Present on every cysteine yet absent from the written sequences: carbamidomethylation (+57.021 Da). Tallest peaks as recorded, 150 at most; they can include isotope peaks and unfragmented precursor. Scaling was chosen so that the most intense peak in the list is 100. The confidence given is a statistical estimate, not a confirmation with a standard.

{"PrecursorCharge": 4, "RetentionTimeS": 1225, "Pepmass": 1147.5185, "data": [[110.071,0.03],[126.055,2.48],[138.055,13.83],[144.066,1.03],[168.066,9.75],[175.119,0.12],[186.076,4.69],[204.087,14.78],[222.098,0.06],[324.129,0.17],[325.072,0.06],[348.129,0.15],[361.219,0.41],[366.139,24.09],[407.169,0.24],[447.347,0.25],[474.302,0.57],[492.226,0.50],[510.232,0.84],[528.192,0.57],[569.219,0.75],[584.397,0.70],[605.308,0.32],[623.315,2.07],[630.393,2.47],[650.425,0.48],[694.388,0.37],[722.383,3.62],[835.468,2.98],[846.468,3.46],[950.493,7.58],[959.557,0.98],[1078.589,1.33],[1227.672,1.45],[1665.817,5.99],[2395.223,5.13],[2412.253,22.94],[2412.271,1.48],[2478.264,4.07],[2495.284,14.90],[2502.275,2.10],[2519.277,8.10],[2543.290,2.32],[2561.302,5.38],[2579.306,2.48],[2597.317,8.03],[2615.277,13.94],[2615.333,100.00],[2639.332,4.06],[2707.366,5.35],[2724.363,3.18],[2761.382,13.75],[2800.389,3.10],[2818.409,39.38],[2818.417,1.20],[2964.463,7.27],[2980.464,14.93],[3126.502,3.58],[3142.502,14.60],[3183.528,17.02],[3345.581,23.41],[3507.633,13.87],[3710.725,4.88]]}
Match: HGESVLVLDKCTN(HexNAc6Hex5Fuc1)LSEGVLSVR (confidence 90%)
Mass error: -0.3 ppm; Explained intensity: 57%; Backbone bonds with an ion: 7 of 21; Protein's organism: Homo sapiens; Measured neutral mass: 4586.045 Da
Peak assignments: 2615.33 -> Y1, 366.14 -> ox HexHexNAc, 2412.25 -> Y0, 2980.46 -> Y3, 204.09 -> ox HexNAc, 3142.50 -> Y4, 138.06 -> ox HexNAc fragment, 2761.38 -> Y1+Fuc, 168.07 -> ox HexNAc-2H2O, 950.49 -> b_9, 2964.46 -> Y2+Fuc, 186.08 -> ox HexNAc-H2O, 722.38 -> b_7, 846.47 -> y_8, 835.47 -> b_8, 630.39 -> y_6, 623.32 -> b_6, 1078.59 -> b_10, 2818.42 -> Y2, 144.07 -> ox HexNAc fragment, 694.39 -> a_7

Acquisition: Sample from Homo sapiens. Conditions of this sample: strain: FreeStyle 293-F; material: purified recombinant protein complex (EXT1-EXT2); genotype: co-expression of N-terminally truncated EXT1 and EXT2 (His-tagged, secreted); extract: in-gel trypsin digest. Proteolytic enzyme: trypsin. Spectrometer: Q Exactive.